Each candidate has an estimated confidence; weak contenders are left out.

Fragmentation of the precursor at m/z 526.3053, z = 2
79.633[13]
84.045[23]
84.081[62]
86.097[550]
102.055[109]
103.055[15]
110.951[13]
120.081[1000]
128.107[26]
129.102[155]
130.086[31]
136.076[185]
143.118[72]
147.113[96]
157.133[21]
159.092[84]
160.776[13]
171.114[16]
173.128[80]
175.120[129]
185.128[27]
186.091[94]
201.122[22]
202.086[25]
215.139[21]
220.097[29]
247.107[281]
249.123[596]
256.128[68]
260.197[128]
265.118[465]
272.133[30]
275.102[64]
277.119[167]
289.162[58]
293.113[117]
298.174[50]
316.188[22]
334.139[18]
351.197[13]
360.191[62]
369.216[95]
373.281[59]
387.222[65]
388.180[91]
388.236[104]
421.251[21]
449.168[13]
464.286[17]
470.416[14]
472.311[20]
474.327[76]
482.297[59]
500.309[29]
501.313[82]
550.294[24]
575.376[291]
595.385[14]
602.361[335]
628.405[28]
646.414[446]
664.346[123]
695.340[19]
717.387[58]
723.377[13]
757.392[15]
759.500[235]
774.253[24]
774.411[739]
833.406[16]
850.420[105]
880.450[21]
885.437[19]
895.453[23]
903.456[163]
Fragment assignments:
147.113 y1
260.197 y2
373.281 y3
474.327 y4
575.376 y5
646.414 y6
759.500 y7
293.113 b2
129.102 y1-H2O
130.086 y1-NH3
628.405 y6-H2O
275.102 b2-H2O
774.411 b7-H2O
102.055 a1
265.118 a2
157.133 int. LA-CO
185.128 int. LA
215.139 int. TL
298.174 int. TTL-H2O
316.188 int. TTL
387.222 int. LATT
84.045 immonium E-H2O
84.081 immonium K-NH3
86.097 immonium L/I
136.076 immonium Y
Interpretation: EYLATTLLK (secure, 99%)
Modified residues: none; Formula: C49H82N10O15; Backbone bonds with an ion: 7 of 8; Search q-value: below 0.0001; Protein: Activator of Hsp90 ATPase AHSA1-like N-terminal domain-containing protein (BJF96_g2998, A0A2J8EUH5); Position in protein: 22-30; Organism: Verticillium dahliae; Residues whose order the peaks leave open: E1-Y2

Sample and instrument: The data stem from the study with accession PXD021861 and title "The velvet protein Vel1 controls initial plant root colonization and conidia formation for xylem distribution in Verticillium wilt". The sample analysed here came from Verticillium dahliae JR2. Sample details: strain: JR2; material: mycelium; medium: potato dextrose medium; time: 72 h growth; extract: GFP-Trap affinity pull-down. The peptides result from digestion with trypsin. Mass spectrometer used: Q Exactive HF. Processing: isotope clusters collapsed and converted to charge 1; other peaks left as measured.